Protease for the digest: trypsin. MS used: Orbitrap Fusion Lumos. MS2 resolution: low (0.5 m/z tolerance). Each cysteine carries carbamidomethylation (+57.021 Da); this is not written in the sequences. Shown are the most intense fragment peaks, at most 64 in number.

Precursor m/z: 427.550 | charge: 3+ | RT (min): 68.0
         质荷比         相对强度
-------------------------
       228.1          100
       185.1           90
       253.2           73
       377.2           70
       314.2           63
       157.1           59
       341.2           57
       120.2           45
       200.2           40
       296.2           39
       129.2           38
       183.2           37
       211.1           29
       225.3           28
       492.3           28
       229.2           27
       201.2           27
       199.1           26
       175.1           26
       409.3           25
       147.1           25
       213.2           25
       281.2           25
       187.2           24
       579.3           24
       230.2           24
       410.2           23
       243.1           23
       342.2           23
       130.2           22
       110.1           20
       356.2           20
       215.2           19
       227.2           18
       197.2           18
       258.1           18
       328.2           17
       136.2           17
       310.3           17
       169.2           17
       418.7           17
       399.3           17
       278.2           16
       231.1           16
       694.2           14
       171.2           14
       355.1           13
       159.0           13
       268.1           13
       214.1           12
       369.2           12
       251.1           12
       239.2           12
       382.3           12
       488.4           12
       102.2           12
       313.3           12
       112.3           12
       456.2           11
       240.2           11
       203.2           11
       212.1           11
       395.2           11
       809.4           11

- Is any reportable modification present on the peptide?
  No modifications to list.

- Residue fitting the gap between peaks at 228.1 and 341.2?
  A difference of 113.1 is observed; it matches leucine or isoleucine (L/I), residue mass 113.1.

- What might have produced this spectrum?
  INLLDDSDFTK (99%)

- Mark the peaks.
  120.2 F immonium; 129.2 y1-H2O; 147.1 y1; 200.2 a2; 211.1 b2-NH3; 228.1 b2; 313.3 a3; 341.2 b3; 377.2 b7-H2O^2+ or y3-H2O; 395.2 y3; 492.3 y4-H2O

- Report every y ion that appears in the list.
  y1 and y3.

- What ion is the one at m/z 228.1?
  The peak at m/z 228.1 is assigned to b2, which represents the first 2 residues (IN), charge 1+.

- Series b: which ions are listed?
  b2 and b3.

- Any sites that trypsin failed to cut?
  It has none.